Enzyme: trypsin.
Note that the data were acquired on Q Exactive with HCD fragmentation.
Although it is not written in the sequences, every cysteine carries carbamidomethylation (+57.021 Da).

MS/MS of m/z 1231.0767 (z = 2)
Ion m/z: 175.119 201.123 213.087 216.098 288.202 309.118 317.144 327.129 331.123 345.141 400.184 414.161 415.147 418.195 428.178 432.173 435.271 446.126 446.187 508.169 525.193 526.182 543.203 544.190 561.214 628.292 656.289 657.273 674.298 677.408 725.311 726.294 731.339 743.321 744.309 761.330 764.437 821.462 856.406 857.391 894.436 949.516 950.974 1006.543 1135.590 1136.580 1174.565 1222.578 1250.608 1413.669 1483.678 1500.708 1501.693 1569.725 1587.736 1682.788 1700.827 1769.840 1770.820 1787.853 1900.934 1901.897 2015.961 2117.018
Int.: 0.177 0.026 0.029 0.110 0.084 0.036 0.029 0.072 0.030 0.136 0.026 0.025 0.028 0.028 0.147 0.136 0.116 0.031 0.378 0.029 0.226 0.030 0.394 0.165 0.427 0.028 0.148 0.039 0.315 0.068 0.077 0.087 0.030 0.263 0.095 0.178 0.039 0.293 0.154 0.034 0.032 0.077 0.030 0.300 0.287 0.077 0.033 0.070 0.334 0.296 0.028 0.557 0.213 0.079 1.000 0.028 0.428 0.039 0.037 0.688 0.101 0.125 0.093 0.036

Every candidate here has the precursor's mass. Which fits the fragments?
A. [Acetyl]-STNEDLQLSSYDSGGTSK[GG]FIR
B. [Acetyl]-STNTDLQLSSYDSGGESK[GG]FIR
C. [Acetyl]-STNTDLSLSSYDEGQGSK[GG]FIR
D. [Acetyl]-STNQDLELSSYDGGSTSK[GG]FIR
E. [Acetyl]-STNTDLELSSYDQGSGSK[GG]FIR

Answer: C
The number of matched b and y ions is 7 for A, 15 for B, 25 for C, 7 for D and 16 for E.

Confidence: 99%
Explained peaks: y13+ = 1587.736, y15+ = 1787.853, y12+ = 1500.708, y14+ = 1700.827, b5+ = 561.214, b5-H2O+ = 543.203, b4+ = 446.187, y10+ = 1250.608, b6+ = 674.298, y8+ = 1006.543, y11+ = 1413.669, y6+ = 821.462, y9+ = 1135.590, b7-H2O+ = 743.321, b7+ = 761.330, y1+ = 175.119, b5-NH3+ = 544.190, b8-H2O+ = 856.406, b6-H2O+ = 656.289, b4-H2O+ = 428.178, b3+ = 345.141, TNTD internal = 432.173, y3+ = 435.271, TN internal = 216.098, y16+ = 1900.934, b7-NH3+ = 744.309, y17+ = 2015.961, y2+ = 288.202, y13-H2O+ = 1569.725, y7+ = 949.516, b3-H2O+ = 327.129, y4+ = 677.408, y15-H2O+ = 1769.840, y5+ = 764.437, b6-NH3+ = 657.273, y15-NH3+ = 1770.820, y18+ = 2117.018, b8-NH3+ = 857.391, y15++ = 894.436, NTD internal = 331.123, y16++ = 950.974, b2-H2O+ = 213.087, a3+ = 317.144, a4+ = 418.195, y12-NH3+ = 1483.678, LS internal = 201.123